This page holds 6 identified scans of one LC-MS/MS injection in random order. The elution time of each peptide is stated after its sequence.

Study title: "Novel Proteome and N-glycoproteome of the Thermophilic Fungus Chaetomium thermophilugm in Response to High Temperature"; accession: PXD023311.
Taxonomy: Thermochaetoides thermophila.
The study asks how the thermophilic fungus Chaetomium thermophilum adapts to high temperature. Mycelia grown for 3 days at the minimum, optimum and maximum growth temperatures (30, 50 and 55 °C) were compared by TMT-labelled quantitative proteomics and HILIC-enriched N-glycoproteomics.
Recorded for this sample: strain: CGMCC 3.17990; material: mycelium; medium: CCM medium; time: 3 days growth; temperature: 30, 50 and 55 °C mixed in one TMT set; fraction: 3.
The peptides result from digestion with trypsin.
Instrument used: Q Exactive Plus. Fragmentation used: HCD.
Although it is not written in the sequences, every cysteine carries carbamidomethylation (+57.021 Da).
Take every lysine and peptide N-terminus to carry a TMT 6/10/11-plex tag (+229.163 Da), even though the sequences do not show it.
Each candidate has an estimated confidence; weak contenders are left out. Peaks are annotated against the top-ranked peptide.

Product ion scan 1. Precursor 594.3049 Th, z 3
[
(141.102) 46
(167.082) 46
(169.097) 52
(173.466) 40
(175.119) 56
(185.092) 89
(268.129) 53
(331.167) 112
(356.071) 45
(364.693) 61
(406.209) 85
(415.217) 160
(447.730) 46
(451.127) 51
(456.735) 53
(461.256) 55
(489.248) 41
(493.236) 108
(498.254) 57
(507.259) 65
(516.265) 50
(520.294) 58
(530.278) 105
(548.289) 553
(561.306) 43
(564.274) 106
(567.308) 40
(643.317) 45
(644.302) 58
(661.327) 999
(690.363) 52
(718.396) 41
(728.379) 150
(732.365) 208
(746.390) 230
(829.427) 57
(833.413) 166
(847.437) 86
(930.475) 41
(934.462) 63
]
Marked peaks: 175.12 y1 +R; 406.21 y4 +SGS; 493.24 y5 +S; 564.27 y6 +A; 661.33 y7 +P; 331.17 y7 2+; 732.37 y8 +A; 833.41 y9 +T; 934.46 y10 +T; 461.26 b3 +SSG; 548.29 b4 +S; 746.39 b6 +PT; 847.44 b7 +T; 643.32 y7-H2O; 644.30 y7-NH3; 530.28 b4-H2O; 728.38 b6-H2O; 829.43 b7-H2O; 930.48 b8-H2O; 520.29 a4; 718.40 a6; 141.10 int(AP-CO); 167.08 int(SP-H2O); 169.10 int(AP); 185.09 int(SP)
Call: SSGSPTTTTAPASSGSR [0.90]
Eluted at 10.3 min

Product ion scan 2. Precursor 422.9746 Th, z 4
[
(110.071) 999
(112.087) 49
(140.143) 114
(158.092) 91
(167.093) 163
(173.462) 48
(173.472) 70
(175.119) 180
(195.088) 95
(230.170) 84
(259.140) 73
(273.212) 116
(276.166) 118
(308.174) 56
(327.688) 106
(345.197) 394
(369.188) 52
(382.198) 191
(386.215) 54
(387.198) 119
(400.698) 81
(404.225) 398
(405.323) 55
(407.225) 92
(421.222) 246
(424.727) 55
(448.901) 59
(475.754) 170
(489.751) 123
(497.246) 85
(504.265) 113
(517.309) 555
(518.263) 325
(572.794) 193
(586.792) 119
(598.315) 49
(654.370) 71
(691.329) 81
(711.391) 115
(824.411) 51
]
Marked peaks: 175.12 y1 +R; 276.17 y2 +T; 404.23 y3 +Q; 517.31 y4 +L; 654.37 y5 +H; 327.69 y5 2+; 711.39 y6 +G; 424.73 y7 2+ +H; 448.90 y11 3+; 345.20 b1 +D; 308.17 b3 2+ +NR; 421.22 b5 2+ +PE; 489.75 b6 2+ +H; 518.26 b7 2+ +G; 586.79 b8 2+ +H; 158.09 y1-NH3; 259.14 y2-NH3; 386.22 y3-H2O; 387.20 y3-NH3; 598.32 b3-NH3; 824.41 b5-NH3; 167.09 int(HG-CO); 195.09 int(HG); 497.25 int(NRPE); 110.07 immonium H; 112.09 immonium R-NH3; 230.17 cleaved tag
Call: DNRPEHGHLQTR [0.99]
Eluted at 7.3 min

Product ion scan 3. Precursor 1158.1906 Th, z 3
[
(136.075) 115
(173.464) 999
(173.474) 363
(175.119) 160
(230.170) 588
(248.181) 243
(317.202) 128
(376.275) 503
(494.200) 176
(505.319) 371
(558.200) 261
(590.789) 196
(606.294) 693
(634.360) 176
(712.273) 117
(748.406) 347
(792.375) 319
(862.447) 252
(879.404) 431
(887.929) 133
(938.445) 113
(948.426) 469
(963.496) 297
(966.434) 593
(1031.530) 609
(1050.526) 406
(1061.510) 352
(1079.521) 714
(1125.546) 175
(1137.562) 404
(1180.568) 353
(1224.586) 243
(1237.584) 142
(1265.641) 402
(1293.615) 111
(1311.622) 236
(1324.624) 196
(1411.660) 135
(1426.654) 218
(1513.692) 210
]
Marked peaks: 376.28 y1 +K; 505.32 y2 +E; 634.36 y3 +E; 748.41 y4 +N; 862.45 y5 +N; 963.50 y6 +T; 1050.53 y7 +S; 1137.56 y8 +S; 1224.59 y9 +S; 1311.62 y10 +S; 1426.65 y11 +D; 1513.69 y12 +S; 317.20 b1 +S; 606.29 b4 +SSD; 792.38 b5 +W; 879.40 b6 +S; 966.43 b7 +S; 1079.52 b8 +I; 1180.57 b9 +T; 1237.58 b10 +G; 1324.62 b11 +S; 1411.66 b12 +S; 1293.62 y10-H2O; 948.43 b7-H2O; 1061.51 b8-H2O; 938.45 a7; 230.17 cleaved tag
Call: SSSDWSSITGSSSSSSSLSDSSSSTNNEEK [0.90]
Eluted at 24.8 min

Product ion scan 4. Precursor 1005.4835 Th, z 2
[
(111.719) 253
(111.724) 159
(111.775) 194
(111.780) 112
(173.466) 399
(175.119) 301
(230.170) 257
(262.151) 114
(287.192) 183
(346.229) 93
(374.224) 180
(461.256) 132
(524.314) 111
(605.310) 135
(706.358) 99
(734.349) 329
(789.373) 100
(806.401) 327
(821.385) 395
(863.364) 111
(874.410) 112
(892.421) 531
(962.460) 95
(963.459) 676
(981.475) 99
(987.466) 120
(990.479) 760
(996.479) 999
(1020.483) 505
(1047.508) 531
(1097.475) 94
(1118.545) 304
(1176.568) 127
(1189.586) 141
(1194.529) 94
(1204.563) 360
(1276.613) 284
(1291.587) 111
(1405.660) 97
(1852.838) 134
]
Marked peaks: 175.12 y1 +R; 262.15 y2 +S; 806.40 y8; 990.48 y10 +PS; 1047.51 y11 +G; 1118.55 y12 +A; 1189.59 y13 +A; 1276.61 y14 +S; 1405.66 y15 +E; 287.19 b1 +G; 374.22 b2 +S; 461.26 b3 +S; 605.31 b5 +GS; 734.35 b6 +E; 821.39 b7 +S; 892.42 b8 +A; 963.46 b9 +A; 1020.48 b10 +G; 1204.56 b12 +PS; 789.37 y8-NH3; 874.41 b8-H2O; 346.23 a2; 706.36 a6; 1176.57 a12; 996.48 p-H2O 2+; 230.17 cleaved tag
Call: GSSGSESAAGPSPSSSSVSR [0.99]
Eluted at 11.6 min

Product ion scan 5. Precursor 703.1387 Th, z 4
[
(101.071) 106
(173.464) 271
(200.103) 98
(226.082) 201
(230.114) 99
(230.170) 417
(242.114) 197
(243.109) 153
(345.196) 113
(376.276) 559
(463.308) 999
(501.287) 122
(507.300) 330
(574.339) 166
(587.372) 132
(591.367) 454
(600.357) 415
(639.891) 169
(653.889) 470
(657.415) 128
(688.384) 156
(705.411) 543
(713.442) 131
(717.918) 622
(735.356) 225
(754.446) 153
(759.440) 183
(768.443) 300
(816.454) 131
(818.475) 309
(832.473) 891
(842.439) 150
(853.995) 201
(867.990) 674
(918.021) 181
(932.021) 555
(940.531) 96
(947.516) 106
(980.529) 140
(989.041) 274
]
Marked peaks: 376.28 y1 +K; 463.31 y2 +S; 591.37 y3 +Q; 705.41 y4 +N; 947.52 y6 +NQ; 345.20 b1 +D; 501.29 b3 +VG; 600.36 b4 +V; 713.44 b5 +I; 507.30 b8 2+ +GSR; 653.89 b11 2+ +PPV; 717.92 b12 2+ +Q; 768.44 b13 2+ +T; 832.47 b14 2+ +Q; 867.99 b15 2+ +A; 932.02 b16 2+ +Q; 989.04 b17 2+ +N; 574.34 y3-NH3; 688.38 y4-NH3; 759.44 b13-H2O 2+; 980.53 b17-NH3 2+; 200.10 int(QA); 230.11 int(QT); 243.11 int(QN); 101.07 immonium Q; 230.17 cleaved tag
Call: DVGVIGSRPPVQTQAQNQNQSK [0.99]
Eluted at 19.5 min

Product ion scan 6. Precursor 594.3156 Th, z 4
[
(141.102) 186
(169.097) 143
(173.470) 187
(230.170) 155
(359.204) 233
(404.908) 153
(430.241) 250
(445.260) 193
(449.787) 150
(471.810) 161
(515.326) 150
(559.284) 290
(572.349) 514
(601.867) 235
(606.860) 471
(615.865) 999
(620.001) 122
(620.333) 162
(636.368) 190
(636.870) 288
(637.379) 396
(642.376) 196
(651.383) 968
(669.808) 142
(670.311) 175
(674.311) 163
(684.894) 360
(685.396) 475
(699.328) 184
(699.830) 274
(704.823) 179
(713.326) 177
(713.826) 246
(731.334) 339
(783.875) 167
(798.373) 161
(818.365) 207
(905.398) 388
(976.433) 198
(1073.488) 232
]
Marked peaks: 359.20 y3 +PSR; 430.24 y4 +A; 559.28 y5 +E; 674.31 y6 +D; 731.33 y7 +G; 818.37 y8 +S; 905.40 y9 +S; 976.43 y10 +A; 1073.49 y11 +P; 471.81 b4 2+; 515.33 b5 2+ +S; 572.35 b6 2+ +N; 615.87 b7 2+ +S; 651.38 b8 2+ +A; 713.33 y7-H2O; 606.86 b7-H2O 2+; 642.38 b8-H2O 2+; 141.10 int(AP-CO); 169.10 int(AP); 230.17 cleaved tag
Call: KLQNSNSAPASSGDEAPSR [0.99]
Eluted at 13.3 min